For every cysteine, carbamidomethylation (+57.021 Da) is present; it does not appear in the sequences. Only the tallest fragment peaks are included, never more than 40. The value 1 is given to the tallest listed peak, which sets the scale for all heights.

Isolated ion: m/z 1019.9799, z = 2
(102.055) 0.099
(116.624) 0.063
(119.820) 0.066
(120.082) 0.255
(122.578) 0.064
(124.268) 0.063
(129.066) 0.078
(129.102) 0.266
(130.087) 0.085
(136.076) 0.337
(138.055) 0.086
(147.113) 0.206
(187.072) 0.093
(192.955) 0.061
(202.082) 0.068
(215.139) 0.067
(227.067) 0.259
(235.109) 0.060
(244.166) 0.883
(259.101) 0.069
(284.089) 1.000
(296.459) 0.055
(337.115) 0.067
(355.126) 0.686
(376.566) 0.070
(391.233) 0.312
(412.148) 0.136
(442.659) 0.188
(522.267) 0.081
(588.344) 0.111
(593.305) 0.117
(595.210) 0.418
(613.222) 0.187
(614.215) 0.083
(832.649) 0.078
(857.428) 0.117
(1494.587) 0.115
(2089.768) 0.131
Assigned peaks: a1 102.055, Imm-F 120.082, internal-GA 129.066, y1-H2O 129.102, y1-NH3 130.087, Imm-Y 136.076, y1 147.113, internal-NS 202.082, internal-LT 215.139, b2 227.067, internal-YA 235.109, y2 244.166, b3 284.089, b4-H2O 337.115, b4 355.126, y3 391.233, b5 412.148, b7-H2O 595.210, b7 613.222, y7 857.428
Leading candidate: EN(-nh3)GAGNSIEDVLTYAMFPK [70%] / other [30%]
Measured neutral mass: 2037.945 Da

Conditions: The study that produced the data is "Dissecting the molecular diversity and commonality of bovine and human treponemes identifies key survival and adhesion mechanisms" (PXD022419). Sample details: organism: Treponema sp. T19; material: cell pellet. The peptides come from proteins digested with trypsin. Note that the instrument was Q Exactive.